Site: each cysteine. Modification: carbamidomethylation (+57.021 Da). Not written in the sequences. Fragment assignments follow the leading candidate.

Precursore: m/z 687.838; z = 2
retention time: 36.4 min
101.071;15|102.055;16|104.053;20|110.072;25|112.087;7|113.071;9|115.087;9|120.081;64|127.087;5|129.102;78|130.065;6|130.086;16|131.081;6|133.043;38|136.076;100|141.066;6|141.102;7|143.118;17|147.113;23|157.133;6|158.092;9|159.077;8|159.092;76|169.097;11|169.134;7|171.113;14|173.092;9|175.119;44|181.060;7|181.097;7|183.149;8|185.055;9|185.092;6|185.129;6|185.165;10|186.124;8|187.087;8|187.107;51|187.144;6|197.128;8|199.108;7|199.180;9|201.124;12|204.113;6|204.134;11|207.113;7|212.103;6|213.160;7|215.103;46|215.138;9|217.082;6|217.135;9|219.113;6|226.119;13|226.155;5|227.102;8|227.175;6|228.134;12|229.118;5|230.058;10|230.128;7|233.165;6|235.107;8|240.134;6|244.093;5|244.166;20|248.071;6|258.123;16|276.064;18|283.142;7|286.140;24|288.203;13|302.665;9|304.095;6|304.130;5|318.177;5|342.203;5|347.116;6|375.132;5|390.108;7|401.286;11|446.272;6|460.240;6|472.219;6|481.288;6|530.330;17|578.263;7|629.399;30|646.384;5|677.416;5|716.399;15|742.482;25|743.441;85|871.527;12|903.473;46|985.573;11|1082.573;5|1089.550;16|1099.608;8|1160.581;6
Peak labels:
ion	m/z
y1	175.119
y2	288.203
y3	401.286
y4	530.330
y5	629.399
y6	742.482
y7	871.527
y8	985.573
y9	1099.608
b2	276.064
b3	390.108
y1-NH3	158.092
a1	133.043
a2	248.071
imm E	102.055
imm R-NH3	112.087
Best hit: CDNNEIVELLR, 99%
PTMs: only the fixed ones
Theoretical neutral mass: 1373.6609 Da
Explained intensity: 18%
Backbone bonds with an ion: 9 of 10
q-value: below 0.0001
Taxon: Echinococcus multilocularis
Measured neutral mass: 1373.661 Da

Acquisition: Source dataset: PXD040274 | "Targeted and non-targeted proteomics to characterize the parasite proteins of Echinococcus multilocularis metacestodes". The sample was taken from Echinococcus multilocularis. Recorded for this sample: material: metacestode vesicle tissue; method: nanoLC C18, Q Exactive, data-dependent label-free. Protease used: trypsin. The fragmentation method was HCD.